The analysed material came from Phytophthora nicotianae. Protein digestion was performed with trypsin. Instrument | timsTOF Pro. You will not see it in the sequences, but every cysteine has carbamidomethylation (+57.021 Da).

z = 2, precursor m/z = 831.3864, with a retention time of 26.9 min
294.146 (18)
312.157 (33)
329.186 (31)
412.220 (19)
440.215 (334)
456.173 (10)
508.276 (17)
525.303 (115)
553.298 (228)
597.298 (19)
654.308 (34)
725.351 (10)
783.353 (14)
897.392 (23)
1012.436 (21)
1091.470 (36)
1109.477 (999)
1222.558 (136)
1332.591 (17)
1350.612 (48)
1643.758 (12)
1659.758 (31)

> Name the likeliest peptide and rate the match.
[Gln->pyro-Glu]-QTVQIPDNEGGYTEK 99%

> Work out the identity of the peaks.
597.298: y5, 654.308: y6, 783.353: y7, 897.392: y8, 1012.436: y9, 1109.477: y10, 1222.558: y11, 1350.612: y12, 725.351: y13 2+, 312.157: b3, 440.215: b4, 553.298: b5, 1091.470: y10-H2O, 1332.591: y12-H2O, 294.146: b3-H2O, 412.220: a4, 525.303: a5, 456.173: internal-PDNE

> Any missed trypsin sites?
No site was missed.

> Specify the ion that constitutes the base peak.
m/z: 1109.477 | Ion: y10 | Description: the last 10 residues (PDNEGGYTEK), charge 1+